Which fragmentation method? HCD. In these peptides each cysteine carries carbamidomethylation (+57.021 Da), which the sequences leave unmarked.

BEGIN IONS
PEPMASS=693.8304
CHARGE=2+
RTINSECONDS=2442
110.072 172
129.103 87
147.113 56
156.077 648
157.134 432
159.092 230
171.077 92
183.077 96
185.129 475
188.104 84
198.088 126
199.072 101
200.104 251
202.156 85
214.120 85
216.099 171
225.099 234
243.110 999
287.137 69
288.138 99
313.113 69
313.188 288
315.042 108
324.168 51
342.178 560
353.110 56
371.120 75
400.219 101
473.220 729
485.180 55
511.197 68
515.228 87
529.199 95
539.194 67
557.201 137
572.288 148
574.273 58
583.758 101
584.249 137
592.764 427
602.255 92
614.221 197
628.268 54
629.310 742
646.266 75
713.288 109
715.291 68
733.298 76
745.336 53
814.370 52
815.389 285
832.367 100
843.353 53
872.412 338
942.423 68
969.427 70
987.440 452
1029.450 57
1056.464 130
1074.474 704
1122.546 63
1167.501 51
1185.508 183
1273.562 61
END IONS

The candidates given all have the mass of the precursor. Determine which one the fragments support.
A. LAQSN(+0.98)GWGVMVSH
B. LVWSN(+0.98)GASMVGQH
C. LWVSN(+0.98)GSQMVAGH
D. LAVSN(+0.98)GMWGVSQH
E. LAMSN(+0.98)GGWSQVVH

A, LAQSN(+0.98)GWGVMVSH.

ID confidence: confident, 99%
Assignments:
y1	156.077
y2	243.110
y3	342.178
y4	473.220
y5	572.288
y6	629.310
y7	815.389
y8	872.412
y9	987.440
y10	1074.474
y12	1273.562
b2	185.129
b3	313.188
b4	400.219
y2-H2O	225.099
y3-H2O	324.168
y9-H2O	969.427
y10-H2O	1056.464
y11-NH3	1185.508
y11-H2O 2+	592.764
a2	157.134
internal-QS-CO	188.104
internal-QS-H2O	198.088
internal-AQ	200.104
internal-QS	216.099
internal-AQS	287.137
internal-GVM	288.138
Imm-H	110.072
Imm-W	159.092